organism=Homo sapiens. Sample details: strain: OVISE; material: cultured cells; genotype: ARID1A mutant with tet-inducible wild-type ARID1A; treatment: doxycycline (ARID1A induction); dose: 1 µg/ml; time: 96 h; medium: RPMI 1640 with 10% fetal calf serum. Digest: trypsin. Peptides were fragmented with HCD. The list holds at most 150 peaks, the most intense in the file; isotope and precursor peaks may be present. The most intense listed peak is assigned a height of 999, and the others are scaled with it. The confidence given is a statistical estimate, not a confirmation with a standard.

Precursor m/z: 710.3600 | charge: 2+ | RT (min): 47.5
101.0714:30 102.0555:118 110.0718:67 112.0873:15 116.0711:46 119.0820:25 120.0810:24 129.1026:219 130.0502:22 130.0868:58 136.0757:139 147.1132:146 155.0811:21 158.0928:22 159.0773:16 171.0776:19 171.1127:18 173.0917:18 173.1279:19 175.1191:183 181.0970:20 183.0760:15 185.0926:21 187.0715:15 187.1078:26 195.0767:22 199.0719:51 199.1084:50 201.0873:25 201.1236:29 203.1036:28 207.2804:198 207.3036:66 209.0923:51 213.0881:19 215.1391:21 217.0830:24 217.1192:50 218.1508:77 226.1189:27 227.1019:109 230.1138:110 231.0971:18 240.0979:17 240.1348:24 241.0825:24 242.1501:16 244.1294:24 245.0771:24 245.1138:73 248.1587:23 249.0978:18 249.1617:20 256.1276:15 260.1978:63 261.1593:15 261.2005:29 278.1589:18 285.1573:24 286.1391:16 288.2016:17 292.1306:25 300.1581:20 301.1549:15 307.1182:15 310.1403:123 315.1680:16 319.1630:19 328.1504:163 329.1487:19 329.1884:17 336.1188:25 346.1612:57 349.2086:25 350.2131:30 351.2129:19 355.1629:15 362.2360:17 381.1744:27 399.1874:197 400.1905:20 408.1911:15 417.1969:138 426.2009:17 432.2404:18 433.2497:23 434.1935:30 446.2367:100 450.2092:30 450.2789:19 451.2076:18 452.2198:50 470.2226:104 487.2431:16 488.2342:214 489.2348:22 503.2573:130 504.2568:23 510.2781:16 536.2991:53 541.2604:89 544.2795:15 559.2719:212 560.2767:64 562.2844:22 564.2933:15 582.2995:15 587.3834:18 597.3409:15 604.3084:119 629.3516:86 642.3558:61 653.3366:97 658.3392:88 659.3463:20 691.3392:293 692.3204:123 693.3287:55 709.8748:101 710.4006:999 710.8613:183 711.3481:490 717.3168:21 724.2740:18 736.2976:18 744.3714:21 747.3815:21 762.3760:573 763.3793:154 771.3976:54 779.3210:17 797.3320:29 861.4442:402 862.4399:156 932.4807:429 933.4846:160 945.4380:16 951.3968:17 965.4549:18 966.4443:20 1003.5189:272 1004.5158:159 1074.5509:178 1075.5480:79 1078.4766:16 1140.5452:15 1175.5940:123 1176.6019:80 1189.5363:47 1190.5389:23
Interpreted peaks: {"175.1191": "y1+ +R", "446.2367": "y4+ +PSS", "503.2573": "y5+ +G", "604.3084": "y6+ +T", "691.3392": "y7+ +S", "762.3760": "y8+ +A", "861.4442": "y9+ +V", "932.4807": "y10+ +A", "1003.5189": "y11+ +A", "1074.5509": "y12+ +A", "1175.5940": "y13+ +T", "245.1138": "b2+ +(+42.01)-TT", "346.1612": "b3+ +T", "417.1969": "b4+ +A", "488.2342": "b5+ +A", "559.2719": "b6+ +A", "658.3392": "b7+ +V", "158.0928": "y1-NH3+", "744.3714": "y8-H2O+", "227.1019": "b2-H2O+", "328.1504": "b3-H2O+", "399.1874": "b4-H2O+", "470.2226": "b5-H2O+", "541.2604": "b6-H2O+", "1140.5452": "b13-H2O+", "116.0711": "a1+", "217.1192": "a2+", "155.0811": "GP internal", "159.0773": "AS internal", "171.1127": "AV internal", "173.0917": "TA internal", "185.0926": "PS internal", "203.1036": "TT internal", "226.1189": "TAA-H2O internal", "242.1501": "AAV internal", "244.1294": "TAA internal", "256.1276": "TGP internal", "315.1680": "TAAA internal", "329.1487": "GPSS internal", "112.0873": "immonium R-NH3", "400.1905": "b4-H2O+ isotope", "489.2348": "b5+ isotope", "504.2568": "y5+ isotope", "560.2767": "b6+ isotope", "659.3463": "b7+ isotope", "763.3793": "y8+ isotope", "862.4399": "y9+ isotope", "933.4846": "y10+ isotope", "1004.5158": "y11+ isotope", "1075.5480": "y12+ isotope", "1176.6019": "y13+ isotope"}
Matches:
1. (+42.01)-TTTAAAVASTGPSSR: 0.99
PTMs: acetylation on the N-terminus | Monoisotopic mass: 1418.7001 Da | Precursor mass error: +3.7 ppm | From protein: Microtubule-associated protein 4 (MAP4, P27816) | Location: 810-824 | Species: Homo sapiens | Neutral mass: 1418.705 Da | Order not fixed by the main ion series: T1-T2, P12-S14